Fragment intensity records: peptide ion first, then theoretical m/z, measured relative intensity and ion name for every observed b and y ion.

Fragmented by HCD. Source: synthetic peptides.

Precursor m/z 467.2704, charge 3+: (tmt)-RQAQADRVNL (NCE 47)
132.102 70 y1
193.639 190 b1(2+)
246.145 40 y2
257.669 80 b2(2+)
293.187 100 b3(2+)
357.216 320 b4(2+)
386.271 410 b1
392.735 120 b5(2+)
450.248 999 b6(2+)
501.314 130 y4
528.299 30 b7(2+)
585.367 110 b3
616.341 60 y5
687.378 120 y6
713.426 50 b4
815.437 40 y7
886.474 50 y8
899.490 110 b6
1014.533 20 y9

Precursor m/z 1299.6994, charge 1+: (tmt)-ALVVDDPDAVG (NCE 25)
301.207 30 b1
414.291 80 b2
458.225 20 y5
513.360 190 b3
612.428 170 b4
727.455 320 b5
842.482 999 b6
939.535 20 b7
1054.562 190 b8
1125.599 150 b9
1224.667 310 b10

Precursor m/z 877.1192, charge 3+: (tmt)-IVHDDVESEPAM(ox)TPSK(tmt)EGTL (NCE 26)
343.254 10 b1
405.221 110 b5(2+)
442.323 20 b2
454.756 100 b6(2+)
480.782 260 y7(2+)
519.277 290 b7(2+)
531.306 70 y8(2+)
562.793 170 b8(2+)
579.382 30 b3
604.823 70 y9(2+)
627.314 430 b9(2+)
675.841 160 b10(2+)
688.868 999 y11(2+)
694.409 40 b4
711.359 240 b11(2+)
753.390 40 y12(2+)
784.877 200 b12(2+)
796.906 10 y13(2+)
809.435 50 b5
835.401 170 b13(2+)
863.504 40 y6
908.504 70 b6
960.556 579 y7
1037.547 120 b7
1061.604 190 y8
1124.578 60 b8
1208.639 70 y9
1253.621 480 b9
1279.677 30 y10
1376.729 160 y11
1421.711 20 b11
1568.746 10 b12

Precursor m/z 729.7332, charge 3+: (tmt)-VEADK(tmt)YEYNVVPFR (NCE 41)
175.119 999 y1
322.187 40 y2
329.239 390 b1
419.240 579 y3
458.281 470 b2
501.305 370 b5(2+)
518.309 210 y4
529.318 120 b3
582.837 160 b6(2+)
617.377 110 y5
644.345 589 b4
647.358 599 b7(2+)
728.890 280 b8(2+)
731.420 160 y6
772.427 480 y10(2+)
785.911 939 b9(2+)
835.445 170 b10(2+)
865.459 90 y12(2+)
894.483 340 y7
929.980 100 y13(2+)
1023.526 150 y8
1186.589 150 y9

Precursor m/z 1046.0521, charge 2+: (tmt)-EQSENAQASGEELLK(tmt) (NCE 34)
359.213 460 b1
376.276 999 y1
487.271 340 b2
489.360 420 y2
574.303 170 b3
602.444 290 y3
703.346 300 b4
731.486 180 y4
817.389 320 b5
860.529 30 y5
888.426 250 b6
917.551 190 y6
1004.583 260 y7
1016.485 340 b7
1075.620 250 y8
1087.522 210 b8
1174.554 90 b9
1203.678 110 y9
1231.575 30 b10
1274.715 80 y10
1360.618 70 b11
1388.758 90 y11
1489.660 80 b12
1517.801 20 y12
1602.745 50 b13
1604.833 40 y13
1715.828 60 b14
1732.891 10 y14

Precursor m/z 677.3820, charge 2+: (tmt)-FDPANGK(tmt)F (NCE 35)
166.086 40 y1
377.239 150 b1
492.266 999 b2
523.344 40 y2
580.366 100 y3
589.318 10 b3
594.843 80 b7(2+)
660.355 50 b4
694.409 80 y4
765.446 40 y5
774.398 40 b5
831.420 20 b6
862.498 699 y6
977.525 70 y7

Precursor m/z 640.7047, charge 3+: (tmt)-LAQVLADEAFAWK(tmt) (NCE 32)
281.681 30 y2(2+)
343.254 70 b1
376.276 460 y1
414.291 110 b2
542.350 729 b3
562.355 779 y2
633.392 440 y3
641.418 999 b4
754.502 280 b5
780.461 250 y4
825.540 240 b6
851.498 70 y5
940.567 170 b7
1069.609 100 b8
1095.567 20 y7
1140.646 190 b9
1287.715 20 b10
1358.752 30 b11